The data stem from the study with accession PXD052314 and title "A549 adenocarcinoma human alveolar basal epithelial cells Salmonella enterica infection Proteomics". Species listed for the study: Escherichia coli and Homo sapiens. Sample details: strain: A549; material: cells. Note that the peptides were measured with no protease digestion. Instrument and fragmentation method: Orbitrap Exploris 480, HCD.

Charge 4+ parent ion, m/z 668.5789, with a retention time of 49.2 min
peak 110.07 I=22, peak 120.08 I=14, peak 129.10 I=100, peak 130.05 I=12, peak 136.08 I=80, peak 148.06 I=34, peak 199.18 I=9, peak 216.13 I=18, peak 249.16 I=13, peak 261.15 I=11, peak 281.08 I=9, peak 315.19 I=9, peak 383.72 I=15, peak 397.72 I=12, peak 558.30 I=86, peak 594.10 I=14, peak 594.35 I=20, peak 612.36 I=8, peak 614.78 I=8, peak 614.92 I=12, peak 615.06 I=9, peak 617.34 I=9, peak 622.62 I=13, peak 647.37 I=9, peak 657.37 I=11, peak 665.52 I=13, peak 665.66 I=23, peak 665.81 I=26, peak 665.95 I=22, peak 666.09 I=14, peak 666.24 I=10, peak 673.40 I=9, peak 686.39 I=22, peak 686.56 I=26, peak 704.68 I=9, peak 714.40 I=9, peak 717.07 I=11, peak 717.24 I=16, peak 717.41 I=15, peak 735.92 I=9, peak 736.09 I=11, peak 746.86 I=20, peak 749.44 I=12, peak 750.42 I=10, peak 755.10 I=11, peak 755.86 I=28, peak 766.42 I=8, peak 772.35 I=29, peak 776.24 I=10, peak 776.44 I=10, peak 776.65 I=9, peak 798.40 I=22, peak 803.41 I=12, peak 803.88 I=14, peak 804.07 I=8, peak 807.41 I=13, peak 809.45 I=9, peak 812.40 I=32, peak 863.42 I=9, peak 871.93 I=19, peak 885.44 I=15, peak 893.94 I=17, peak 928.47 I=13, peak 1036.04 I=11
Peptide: AFKKDTGDTRESSSIYISKYLM[Oxidation]D
ID confidence: strong
Mods: oxidation on M22 | Molecular formula: C116H183N29O41S | Intensity explained: 22% | Bonds covered: 6 of 22 | From protein: UDP-glucose 6-dehydrogenase (UGDH, O60701) | Location: 337-359 | Neutral mass: 2670.286 Da | Residues the ladder does not order: A1-D8, T9-S14, S18-L21, M22-D23
Peak identities:
136.08,imm Y
812.40,b15²⁺
772.35,y6
755.86,b14²⁺
746.86,b14-H2O²⁺
893.94,b16²⁺
885.44,y7
120.08,imm F
281.08,y2
863.42,b8